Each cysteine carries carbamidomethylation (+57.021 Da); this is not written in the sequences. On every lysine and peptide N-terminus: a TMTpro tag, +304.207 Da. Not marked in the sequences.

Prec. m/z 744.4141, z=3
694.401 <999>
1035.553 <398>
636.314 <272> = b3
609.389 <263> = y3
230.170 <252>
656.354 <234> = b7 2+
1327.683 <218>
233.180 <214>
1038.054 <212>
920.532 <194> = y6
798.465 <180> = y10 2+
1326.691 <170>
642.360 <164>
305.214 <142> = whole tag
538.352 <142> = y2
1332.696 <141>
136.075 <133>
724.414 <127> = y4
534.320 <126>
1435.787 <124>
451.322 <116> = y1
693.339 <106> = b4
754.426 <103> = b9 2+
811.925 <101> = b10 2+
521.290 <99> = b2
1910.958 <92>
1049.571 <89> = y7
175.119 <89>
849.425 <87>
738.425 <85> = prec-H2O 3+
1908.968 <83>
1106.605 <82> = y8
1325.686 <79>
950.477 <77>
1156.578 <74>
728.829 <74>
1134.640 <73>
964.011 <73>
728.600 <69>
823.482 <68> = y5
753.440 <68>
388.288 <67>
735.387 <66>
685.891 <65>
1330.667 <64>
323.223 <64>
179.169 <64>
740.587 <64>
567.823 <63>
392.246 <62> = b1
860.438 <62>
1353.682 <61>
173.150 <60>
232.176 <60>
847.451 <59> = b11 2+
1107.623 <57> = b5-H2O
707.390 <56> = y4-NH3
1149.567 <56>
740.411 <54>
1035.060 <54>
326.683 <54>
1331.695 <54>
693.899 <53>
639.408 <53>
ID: SEN(+0.98)GKGEPVDASK (confident, 99%)
Precursor mass error: -2.6 ppm; Share of listed intensity explained: 34%; Bond coverage: 12 of 12; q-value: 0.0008; From protein: APC membrane recruitment protein 2 (AMER2, Q8N7J2); Location: 173-185; Observed mass: 2230.220 Da; Order not shown by the fragments: none

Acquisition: organism=Homo sapiens. Conditions of this sample: run type: fraction series; material: spinal cord tissue; extract: high-pH reversed-phase peptide fraction; fraction: 58. The sample was digested using trypsin. Instrument: Orbitrap Astral; fragmentation: HCD.